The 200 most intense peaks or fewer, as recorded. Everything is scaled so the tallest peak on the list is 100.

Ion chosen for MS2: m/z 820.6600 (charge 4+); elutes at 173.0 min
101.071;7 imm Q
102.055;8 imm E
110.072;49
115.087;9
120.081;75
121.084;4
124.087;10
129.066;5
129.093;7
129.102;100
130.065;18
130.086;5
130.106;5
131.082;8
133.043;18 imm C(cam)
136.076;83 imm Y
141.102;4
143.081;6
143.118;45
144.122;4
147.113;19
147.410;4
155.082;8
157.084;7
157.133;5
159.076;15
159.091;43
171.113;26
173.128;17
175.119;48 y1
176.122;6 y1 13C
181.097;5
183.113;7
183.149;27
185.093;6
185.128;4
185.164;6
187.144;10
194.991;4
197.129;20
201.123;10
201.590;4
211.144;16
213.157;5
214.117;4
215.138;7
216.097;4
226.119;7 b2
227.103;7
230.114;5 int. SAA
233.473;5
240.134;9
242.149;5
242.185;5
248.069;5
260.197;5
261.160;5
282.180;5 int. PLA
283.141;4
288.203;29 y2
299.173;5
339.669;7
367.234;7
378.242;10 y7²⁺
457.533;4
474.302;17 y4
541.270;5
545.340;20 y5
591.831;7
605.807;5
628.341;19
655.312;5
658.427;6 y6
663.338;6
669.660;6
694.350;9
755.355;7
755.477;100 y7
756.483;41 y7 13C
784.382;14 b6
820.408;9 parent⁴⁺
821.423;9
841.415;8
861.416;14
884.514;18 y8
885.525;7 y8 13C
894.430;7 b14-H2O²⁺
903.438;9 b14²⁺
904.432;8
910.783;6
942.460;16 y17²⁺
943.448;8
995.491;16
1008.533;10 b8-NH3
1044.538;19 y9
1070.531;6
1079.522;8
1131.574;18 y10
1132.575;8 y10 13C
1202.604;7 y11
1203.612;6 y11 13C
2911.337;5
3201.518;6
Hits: {"PQC[Carbamidomethyl]RLEKLQLEYC[Carbamidomethyl]SLSAASC[Carbamidomethyl]EPLASVLR via the M+1 peak": "medium", "PQC[Carbamidomethyl]RLEKLQ[Deamidated]LEYC[Carbamidomethyl]SLSAASC[Carbamidomethyl]EPLASVLR": "very low"}
Protein's organism: Homo sapiens | Precursor neutral mass: 3278.611 Da (M+1 peak)

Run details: The sample was taken from Homo sapiens. The sample: material: peripheral blood mononuclear cells; treatment: untreated control; extract: cytoplasmic proteins; method: LC-MS/MS, Q Exactive. Note that fragmentation was by HCD.